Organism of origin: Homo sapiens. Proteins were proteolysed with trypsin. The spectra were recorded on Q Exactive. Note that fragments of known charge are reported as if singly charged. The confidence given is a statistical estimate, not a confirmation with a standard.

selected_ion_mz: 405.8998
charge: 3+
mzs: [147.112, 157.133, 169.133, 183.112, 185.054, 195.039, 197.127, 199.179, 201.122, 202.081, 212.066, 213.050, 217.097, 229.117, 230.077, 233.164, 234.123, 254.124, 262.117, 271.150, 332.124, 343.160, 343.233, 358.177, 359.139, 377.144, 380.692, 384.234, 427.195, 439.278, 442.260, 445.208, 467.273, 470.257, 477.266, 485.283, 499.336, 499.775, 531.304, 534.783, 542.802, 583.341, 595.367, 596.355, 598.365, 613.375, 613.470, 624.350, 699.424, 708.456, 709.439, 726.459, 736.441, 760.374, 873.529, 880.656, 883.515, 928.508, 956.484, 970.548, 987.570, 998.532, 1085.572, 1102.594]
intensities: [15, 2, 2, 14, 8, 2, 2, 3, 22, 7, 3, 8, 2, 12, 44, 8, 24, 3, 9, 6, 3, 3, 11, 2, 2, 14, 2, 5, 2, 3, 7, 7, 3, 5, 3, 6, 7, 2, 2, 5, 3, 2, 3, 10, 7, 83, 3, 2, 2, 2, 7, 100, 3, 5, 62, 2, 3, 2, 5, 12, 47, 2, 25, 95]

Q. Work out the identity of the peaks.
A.
- y1, 147.112
- internal PV-CO, 169.133
- internal PV, 197.127
- a2, 201.122
- internal DN-CO, 202.081
- b2, 229.117
- internal DN, 230.077
- internal NF-CO, 234.123
- internal NF, 262.117
- internal NR, 271.150
- b3, 343.160
- y3, 343.233
- internal DNF, 377.144
- internal INR, 384.234
- internal NRPV, 467.273
- y4, 499.336
- internal FINR, 531.304
- y9-H2O++, 542.802
- y5-NH3, 596.355
- y5, 613.375
- y6-NH3, 709.439
- y6, 726.459
- y7, 873.529
- y8-NH3, 970.548
- y8, 987.570
- y9-NH3, 1085.572
- y9, 1102.594

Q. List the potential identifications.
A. LDNFINRPVK (firm, 99%)

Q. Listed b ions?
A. b2 and b3.

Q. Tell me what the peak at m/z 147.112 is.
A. m/z 147.112 = y1; the last residue (K), charge 1+.